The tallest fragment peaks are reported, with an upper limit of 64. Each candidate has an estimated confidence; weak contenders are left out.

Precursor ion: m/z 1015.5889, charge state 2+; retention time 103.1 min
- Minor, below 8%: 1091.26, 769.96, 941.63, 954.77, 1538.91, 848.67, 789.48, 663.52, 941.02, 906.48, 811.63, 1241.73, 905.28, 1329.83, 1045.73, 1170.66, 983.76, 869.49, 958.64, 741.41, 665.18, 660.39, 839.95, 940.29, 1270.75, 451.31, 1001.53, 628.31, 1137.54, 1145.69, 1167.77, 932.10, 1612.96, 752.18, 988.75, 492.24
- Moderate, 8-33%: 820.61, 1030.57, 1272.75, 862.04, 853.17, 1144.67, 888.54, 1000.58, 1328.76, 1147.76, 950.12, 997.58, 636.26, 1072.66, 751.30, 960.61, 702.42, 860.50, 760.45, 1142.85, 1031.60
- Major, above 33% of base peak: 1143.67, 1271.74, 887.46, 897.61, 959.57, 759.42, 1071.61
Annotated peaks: y5 at 492.24; y7 +PL at 702.42; y8 +G at 759.42; y9 +Q at 887.46; y10 +I at 1000.58; y11 +A at 1071.61; y12 +V at 1170.66; y13 +A at 1241.73; y16 +EIE at 1612.96; b3 +[+304.2071]-IEI at 660.39; b4 +E at 789.48; b5 +A at 860.50; b6 +V at 959.57; b7 +A at 1030.57; b8 +I at 1143.67; b9 +Q at 1271.74; b10 +G at 1328.76; b12 +PL at 1538.91; y8-18 at 741.41; y9-18 at 869.49; b6-18 at 941.63; y8 13C at 760.45; y9 13C at 888.54; b6 13C at 960.61; y10 13C at 1001.53; b7 13C at 1031.60; y11 13C at 1072.66; b8 13C at 1144.67; b9 13C at 1272.75; b10 13C at 1329.83
Best candidate: [+304.2071]-IEIEAVAIQGPLTTASL 99%
Modifications: a TMTpro tag on the N-terminus; Formula: C85[13C]7H157N19[15N]2O29; Precursor error: +0.0 ppm; Backbone bonds with an ion: 10 of 16; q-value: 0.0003; From protein: 2-iminobutanoate/2-iminopropanoate deaminase (RIDA, P52758); Location: 121-137; Order taken from the database: E2-I3, P11-L12, T13-L17

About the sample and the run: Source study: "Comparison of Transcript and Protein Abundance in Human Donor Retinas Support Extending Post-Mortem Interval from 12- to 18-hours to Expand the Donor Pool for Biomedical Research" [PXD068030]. The biological source of the sample is Homo sapiens. The sample: material: retina (macular punch inferior to fovea); mixed in multiplex: post-mortem interval 12 h and 18 h, 7 donors; fraction: high pH fraction 26% acetonitrile. Proteolysis was carried out with trypsin. Fragmentation was carried out by CID, with Orbitrap Eclipse as the instrument. Fragment masses are of low resolution, good to about 0.5 m/z.